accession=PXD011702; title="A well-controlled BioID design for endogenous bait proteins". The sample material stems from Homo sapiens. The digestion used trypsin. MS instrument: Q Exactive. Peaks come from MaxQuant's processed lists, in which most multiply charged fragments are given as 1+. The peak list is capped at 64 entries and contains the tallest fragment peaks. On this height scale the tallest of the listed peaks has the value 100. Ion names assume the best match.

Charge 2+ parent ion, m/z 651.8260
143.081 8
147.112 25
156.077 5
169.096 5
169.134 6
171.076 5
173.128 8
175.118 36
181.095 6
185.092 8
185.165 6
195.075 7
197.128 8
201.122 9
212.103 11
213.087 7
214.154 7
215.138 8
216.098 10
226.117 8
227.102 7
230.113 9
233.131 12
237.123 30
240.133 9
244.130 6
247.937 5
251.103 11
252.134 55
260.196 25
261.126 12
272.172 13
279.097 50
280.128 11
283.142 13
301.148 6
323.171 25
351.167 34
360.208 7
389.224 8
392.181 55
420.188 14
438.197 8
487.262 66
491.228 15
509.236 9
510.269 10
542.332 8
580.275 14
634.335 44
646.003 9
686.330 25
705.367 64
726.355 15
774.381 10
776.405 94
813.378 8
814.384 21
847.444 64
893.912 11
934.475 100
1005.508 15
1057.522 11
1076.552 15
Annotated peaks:
175.118	y1 +R
487.262	y4 +PSQ
634.335	y5 +F
705.367	y6 +A
776.405	y7 +A
847.444	y8 +A
934.475	y9 +S
1005.508	y10 +A
1076.552	y11 +A
227.102	b2 +EP
280.128	b3-H2O
351.167	b4-H2O
438.197	b5-H2O
509.236	b6-H2O
580.275	b7-H2O
143.081	AA internal
169.096	PA internal
185.092	PS internal
212.103	AAS-H2O internal
216.098	SQ internal
230.113	AAS internal
240.133	PAA internal
301.148	AASA internal
Shortlist:
- EPAASAAAFPSQR (99%)
Monoisotopic mass: 1301.6364 Da
Precursor mass error: +0.8 ppm
Explained intensity: 52%
Cleavages seen: 9 of 12
Protein match: Zinc finger protein 281 (ZNF281, Q9Y2X9)
Position in protein: 103-115
Species: Homo sapiens
Observed mass: 1301.637 Da